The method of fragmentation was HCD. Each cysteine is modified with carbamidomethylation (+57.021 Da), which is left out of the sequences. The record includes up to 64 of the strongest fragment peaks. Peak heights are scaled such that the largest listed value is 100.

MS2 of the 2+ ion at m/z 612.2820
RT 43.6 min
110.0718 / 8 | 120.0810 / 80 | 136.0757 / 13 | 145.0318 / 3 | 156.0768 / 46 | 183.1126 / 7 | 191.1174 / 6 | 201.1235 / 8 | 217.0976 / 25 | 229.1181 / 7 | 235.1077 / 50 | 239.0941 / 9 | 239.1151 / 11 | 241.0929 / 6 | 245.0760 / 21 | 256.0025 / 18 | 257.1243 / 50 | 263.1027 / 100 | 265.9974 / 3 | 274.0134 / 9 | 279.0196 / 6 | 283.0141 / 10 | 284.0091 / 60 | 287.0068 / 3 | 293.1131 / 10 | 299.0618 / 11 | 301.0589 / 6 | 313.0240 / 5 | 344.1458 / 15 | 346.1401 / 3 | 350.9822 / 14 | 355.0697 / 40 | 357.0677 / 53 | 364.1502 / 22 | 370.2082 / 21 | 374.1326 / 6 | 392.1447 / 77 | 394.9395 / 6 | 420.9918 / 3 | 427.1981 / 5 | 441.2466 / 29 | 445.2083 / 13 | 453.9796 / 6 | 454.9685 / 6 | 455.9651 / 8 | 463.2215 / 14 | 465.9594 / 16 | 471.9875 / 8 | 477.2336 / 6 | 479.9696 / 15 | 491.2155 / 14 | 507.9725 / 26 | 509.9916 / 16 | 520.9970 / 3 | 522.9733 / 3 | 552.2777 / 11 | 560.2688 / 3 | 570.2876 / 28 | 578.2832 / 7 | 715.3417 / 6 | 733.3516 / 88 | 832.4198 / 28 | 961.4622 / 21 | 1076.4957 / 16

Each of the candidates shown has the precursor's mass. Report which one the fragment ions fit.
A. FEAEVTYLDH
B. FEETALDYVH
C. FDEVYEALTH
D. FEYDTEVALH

Candidate C. For the b and y ions, the match counts are 2 for A, 2 for B, 12 for C and 2 for D.

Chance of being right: 99%
Peak annotations: b2 = 263.1027 | y6 = 733.3516 | F immonium = 120.0810 | b3 = 392.1447 | y2 = 257.1243 | a2 = 235.1077 | y1 = 156.0768 | y4 = 441.2466 | y5 = 570.2876 | y7 = 832.4198 | a3 = 364.1502 | int(DE) = 245.0760 | y3 = 370.2082 | y8 = 961.4622 | y9 = 1076.4957 | int(DEV) = 344.1458 | a4 = 463.2215 | b4 = 491.2155 | Y immonium = 136.0757 | y5-H2O = 552.2777 | y2-H2O = 239.1151 | int(YE) = 293.1131 | H immonium = 110.0718 | int(EV-CO) = 201.1235 | int(EV) = 229.1181 | b3-H2O = 374.1326 | y6-H2O = 715.3417 | int(YEAL) = 477.2336